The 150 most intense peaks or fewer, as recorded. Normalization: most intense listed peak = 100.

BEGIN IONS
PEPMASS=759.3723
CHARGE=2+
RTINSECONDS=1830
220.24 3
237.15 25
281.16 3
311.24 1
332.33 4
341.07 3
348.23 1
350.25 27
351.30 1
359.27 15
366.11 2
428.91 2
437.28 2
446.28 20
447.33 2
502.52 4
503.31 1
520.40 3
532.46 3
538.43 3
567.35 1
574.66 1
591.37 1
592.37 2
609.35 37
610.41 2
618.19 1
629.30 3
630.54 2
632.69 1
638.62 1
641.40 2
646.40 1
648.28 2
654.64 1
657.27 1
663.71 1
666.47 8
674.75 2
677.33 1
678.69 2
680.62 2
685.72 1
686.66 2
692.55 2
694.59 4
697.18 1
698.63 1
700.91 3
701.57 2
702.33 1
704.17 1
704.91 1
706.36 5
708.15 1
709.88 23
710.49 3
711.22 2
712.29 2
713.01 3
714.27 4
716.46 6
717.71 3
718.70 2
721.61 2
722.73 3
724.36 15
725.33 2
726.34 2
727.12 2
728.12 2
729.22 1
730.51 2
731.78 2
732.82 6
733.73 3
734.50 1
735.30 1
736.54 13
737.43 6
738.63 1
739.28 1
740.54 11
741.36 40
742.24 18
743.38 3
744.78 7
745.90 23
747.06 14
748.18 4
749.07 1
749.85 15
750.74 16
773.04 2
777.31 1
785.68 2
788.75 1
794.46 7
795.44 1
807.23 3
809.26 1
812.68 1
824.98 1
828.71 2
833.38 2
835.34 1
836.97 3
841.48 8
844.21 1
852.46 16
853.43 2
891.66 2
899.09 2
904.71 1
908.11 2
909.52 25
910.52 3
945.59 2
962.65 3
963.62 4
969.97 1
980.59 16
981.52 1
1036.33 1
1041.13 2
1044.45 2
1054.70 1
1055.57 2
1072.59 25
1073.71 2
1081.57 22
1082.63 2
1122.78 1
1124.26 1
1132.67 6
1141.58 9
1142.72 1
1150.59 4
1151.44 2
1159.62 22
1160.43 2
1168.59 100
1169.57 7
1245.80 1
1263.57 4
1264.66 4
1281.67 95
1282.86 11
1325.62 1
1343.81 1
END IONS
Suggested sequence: VHISTQQDYSPSR
Chance of being right: 0.99
Mods: none
Calculated mass: 1516.7270 Da
Backbone bonds with an ion: 10 of 12
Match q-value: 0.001
Protein: Outer kinetochore KNL1 complex subunit SPC105 (SPC105, P53148)
Protein positions: 877-889
Precursor neutral mass: 1516.730 Da
Fragment assignments: 359.27 = y3, 446.28 = y4, 609.35 = y5, 724.36 = y6, 852.46 = y7, 980.59 = y8, 1081.57 = y9, 1168.59 = y10, 1281.67 = y11, 641.40 = y11 2+, 709.88 = y12 2+, 237.15 = b2, 350.25 = b3, 437.28 = b4, 538.43 = b5, 666.47 = b6, 794.46 = b7, 909.52 = b8, 1072.59 = b9, 1159.62 = b10, 706.36 = y6-H2O, 1150.59 = y10-H2O, 1263.57 = y11-H2O, 1264.66 = y11-NH3, 332.33 = b3-H2O, 520.40 = b5-H2O, 1055.57 = b9-NH3, 1141.58 = b10-H2O, 750.74 = parent-H2O 2+, 351.30 = b3 isotope, 447.33 = y4 isotope, 610.41 = y5 isotope, 725.33 = y6 isotope, 795.44 = b7 isotope, 853.43 = y7 isotope, 910.52 = b8 isotope, 981.52 = y8 isotope, 1073.71 = b9 isotope, 1082.63 = y9 isotope, 1142.72 = b10-H2O isotope, 1151.44 = y10-H2O isotope, 1160.43 = b10 isotope, 1169.57 = y10 isotope, 1282.86 = y11 isotope

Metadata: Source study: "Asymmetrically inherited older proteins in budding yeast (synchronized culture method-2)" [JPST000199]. Taxon: Saccharomyces cerevisiae. Experimental condition: run type: fraction series; material: daughter cells; time: one synchronized cell cycle from virgin G1 cells; fraction: 15. Digested with trypsin. Tandem mass spectra were obtained on LTQ Orbitrap. Fragment masses are of low resolution, good to about 0.5 m/z.